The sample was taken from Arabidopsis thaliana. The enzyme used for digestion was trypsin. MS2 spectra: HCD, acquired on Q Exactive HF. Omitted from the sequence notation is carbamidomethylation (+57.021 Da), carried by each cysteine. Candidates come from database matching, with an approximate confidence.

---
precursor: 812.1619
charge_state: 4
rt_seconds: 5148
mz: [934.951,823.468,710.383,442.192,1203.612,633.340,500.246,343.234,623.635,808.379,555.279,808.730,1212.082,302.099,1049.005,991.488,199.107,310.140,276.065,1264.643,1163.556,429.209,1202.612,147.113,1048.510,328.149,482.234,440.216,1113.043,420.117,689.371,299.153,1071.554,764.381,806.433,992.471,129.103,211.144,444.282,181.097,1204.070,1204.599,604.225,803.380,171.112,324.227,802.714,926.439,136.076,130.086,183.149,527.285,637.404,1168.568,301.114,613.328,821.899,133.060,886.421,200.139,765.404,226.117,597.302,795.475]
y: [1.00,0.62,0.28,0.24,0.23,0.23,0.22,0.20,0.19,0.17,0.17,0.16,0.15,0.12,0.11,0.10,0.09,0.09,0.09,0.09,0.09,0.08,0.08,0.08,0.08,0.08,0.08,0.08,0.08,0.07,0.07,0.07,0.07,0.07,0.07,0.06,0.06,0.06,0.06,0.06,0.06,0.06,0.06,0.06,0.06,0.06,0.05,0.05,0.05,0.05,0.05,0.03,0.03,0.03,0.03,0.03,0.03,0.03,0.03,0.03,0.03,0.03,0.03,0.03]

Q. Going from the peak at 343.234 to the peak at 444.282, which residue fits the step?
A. The gap comes to 101.048. The residue that fits is threonine (T), residue mass 101.048.

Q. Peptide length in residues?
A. The peptide has 29 residues.

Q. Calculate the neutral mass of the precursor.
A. The m/z less the proton mass (1.00728), all multiplied by 4, is 3244.618 Da.

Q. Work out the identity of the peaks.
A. {"y1": 147.113, "y3": 343.234, "y4": 444.282, "y11++": 633.340, "y13++": 764.381, "y14++": 821.899, "y15++": 886.421, "y16++": 934.951, "y16+++": 623.635, "y17++": 991.488, "y18++": 1048.510, "y19++": 1113.043, "y20++": 1163.556, "y21++": 1212.082, "b3": 301.114, "b4": 429.209, "b5": 500.246, "b6": 597.302, "b6++": 299.153, "b7": 710.383, "b8": 823.468, "b12": 1264.643, "b13++": 689.371, "y1-H2O": 129.103, "y1-NH3": 130.086, "y16-NH3++": 926.439, "b5-H2O": 482.234, "b8-NH3": 806.433, "a8": 795.475, "internal AV": 171.112, "internal PT-H2O": 181.097, "internal PI-CO": 183.149, "internal PT": 199.107, "internal KA": 200.139, "internal PI": 211.144, "internal PTE-H2O": 310.140, "internal PIL": 324.227, "internal PTE": 328.149, "internal PTEN": 442.192, "internal PTENL": 555.279, "internal PEDFD": 604.225, "y18++ iso1": 1049.005}

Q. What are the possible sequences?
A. DANKAPILPTENLPEDFDWRDHGAVTPVK (99%)

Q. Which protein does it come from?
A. Cysteine protease RD19A (RD19A, P43296), residues 123 to 151 (shared; other genes: 1).

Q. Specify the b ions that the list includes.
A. b3, b4, b5, b6, b7, b8, b12 and b13.

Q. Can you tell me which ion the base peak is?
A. m/z 934.951 is labelled y16++, which refers to the last 16 residues (PEDFDWRDHGAVTPVK), charge 2+.

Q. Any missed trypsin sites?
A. Missed cleavage count: 2; located after K4 and R20.